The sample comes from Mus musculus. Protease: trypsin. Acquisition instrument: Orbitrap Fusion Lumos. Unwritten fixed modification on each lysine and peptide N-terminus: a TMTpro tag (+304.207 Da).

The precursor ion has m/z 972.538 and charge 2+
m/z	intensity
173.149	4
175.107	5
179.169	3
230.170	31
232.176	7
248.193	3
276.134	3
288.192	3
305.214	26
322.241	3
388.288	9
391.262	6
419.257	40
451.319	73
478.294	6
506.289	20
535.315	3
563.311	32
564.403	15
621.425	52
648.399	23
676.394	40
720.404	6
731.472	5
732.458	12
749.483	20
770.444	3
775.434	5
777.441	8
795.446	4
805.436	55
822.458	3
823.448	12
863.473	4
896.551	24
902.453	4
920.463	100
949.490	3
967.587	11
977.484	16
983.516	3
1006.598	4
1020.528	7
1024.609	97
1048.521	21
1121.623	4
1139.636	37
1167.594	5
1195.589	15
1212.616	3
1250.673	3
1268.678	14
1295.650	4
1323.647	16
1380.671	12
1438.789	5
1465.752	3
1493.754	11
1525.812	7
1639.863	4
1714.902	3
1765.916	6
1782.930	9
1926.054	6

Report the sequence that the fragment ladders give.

The precursor at m/z 972.538 with charge 2+ has a neutral mass of 1943.061 Da.

y series read C-terminus first; origin at water plus a proton (19.018):
y1 451.319: +432.301 = K(+304.21)
y2 564.403: +113.084 = L/I
y3 621.425: +57.022 = G
y4 749.483: +128.058 = Q
y5 896.551: +147.068 = F
y6 967.587: +71.036 = A
y7 1024.609: +57.022 = G
y8 1139.636: +115.027 = maybe D
y9 1268.678: +129.042 = E
y11 1438.789: +170.111 = a gap (could be A + V, or G + L/I, in either order)
y12 1525.812: +87.023 = S
Remainder from the last y ion to MH+: 418.26 = N with the terminal +304.21

b ladder, read from the N-terminal end, beginning with a proton (1.007):
b1 419.257: +418.250 = N with the terminal +304.21
b2 506.289: +87.032 = S
b3 563.311: +57.022 = G
b4 676.394: +113.083 = L/I
b5 805.436: +129.042 = E
b6 920.463: +115.027 = maybe D
b7 977.484: +57.021 = G
b8 1048.521: +71.037 = A
b9 1195.589: +147.068 = F
b10 1323.647: +128.058 = Q
b11 1380.671: +57.024 = G
b12 1493.754: +113.083 = L/I
From the last b ion up to MH+ less water: 432.30 = K(+304.21)

Reading, N- to C-terminus: NSGLE<115.027>GAFQGLK (unresolved stretches are given as masses). Mass does not tell L from I, so L stands for either.

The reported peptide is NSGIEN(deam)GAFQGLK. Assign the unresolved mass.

- N(deam): calculated 115.027, observed 115.027
The peptide's calculated mass is 1943.061 Da.

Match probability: 0.99
Fragment assignments:
- int FQ, 276.134
- whole tag, 305.214
- a1, 391.262
- b1, 419.257
- y1, 451.319
- a2, 478.294
- b2, 506.289
- a3, 535.315
- b3, 563.311
- y2, 564.403
- y3, 621.425
- a4, 648.399
- b4, 676.394
- y4-H2O, 731.472
- y4-NH3, 732.458
- y4, 749.483
- a5, 777.441
- b5, 805.436
- y5, 896.551
- b6-H2O, 902.453
- b6, 920.463
- a7, 949.490
- y6, 967.587
- b7, 977.484
- a8, 1020.528
- y7, 1024.609
- b8, 1048.521
- y8, 1139.636
- a9, 1167.594
- b9, 1195.589
- y9-H2O, 1250.673
- y9, 1268.678
- a10, 1295.650
- b10, 1323.647
- b11, 1380.671
- y11, 1438.789
- a12, 1465.752
- b12, 1493.754
- y12, 1525.812